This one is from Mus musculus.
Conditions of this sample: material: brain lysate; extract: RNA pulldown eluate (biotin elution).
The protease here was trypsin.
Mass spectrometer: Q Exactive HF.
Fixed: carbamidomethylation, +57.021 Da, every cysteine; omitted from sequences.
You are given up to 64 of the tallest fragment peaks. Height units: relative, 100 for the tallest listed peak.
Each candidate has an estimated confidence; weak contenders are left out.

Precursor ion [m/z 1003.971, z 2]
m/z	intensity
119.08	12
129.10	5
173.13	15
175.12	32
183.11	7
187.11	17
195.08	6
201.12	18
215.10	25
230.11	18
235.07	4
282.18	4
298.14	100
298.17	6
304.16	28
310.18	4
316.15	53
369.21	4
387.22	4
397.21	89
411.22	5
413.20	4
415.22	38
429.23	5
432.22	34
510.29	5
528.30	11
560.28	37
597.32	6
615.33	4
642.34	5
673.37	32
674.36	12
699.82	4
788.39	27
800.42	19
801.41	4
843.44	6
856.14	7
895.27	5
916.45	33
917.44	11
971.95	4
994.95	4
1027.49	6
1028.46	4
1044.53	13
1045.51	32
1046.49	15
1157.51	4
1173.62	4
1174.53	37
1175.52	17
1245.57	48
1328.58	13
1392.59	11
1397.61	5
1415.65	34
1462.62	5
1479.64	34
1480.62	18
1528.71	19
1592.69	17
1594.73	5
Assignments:
mz,ion
175.12,y(1) +R
304.16,y(2) +E
432.22,y(3) +Q
560.28,y(4) +Q
673.37,y(5) +L
788.39,y(6) +D
916.45,y(7) +Q
1045.51,y(8) +E
1174.53,y(9) +E
1245.57,y(10) +A
1392.59,y(11) +M(+15.99)
1479.64,y(12) +S
215.10,b(2) +DV
316.15,b(3) +T
415.22,b(4) +V
528.30,b(5) +L
615.33,b(6) +S
1027.49,y(8)-H2O
1028.46,y(8)-NH3
1157.51,y(9)-NH3
1415.65,y(12)-CH4SO
1462.62,y(12)-NH3
298.14,b(3)-H2O
397.21,b(4)-H2O
510.29,b(5)-H2O
597.32,b(6)-H2O
187.11,a(2)
387.22,a(4)
994.95,parent-H2O++
173.13,internal VT-CO
183.11,internal VT-H2O
201.12,internal VT
235.07,internal SM(+15.99)
Candidates, best first:
- DVTVLSM(+15.99)AEEQDLQQER [99%]
Modified residues: oxidation on M7
Formula: C81H135N23O34S
Calculated monoisotopic mass: 2005.9262 Da
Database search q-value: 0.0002
Observed mass: 2005.927 Da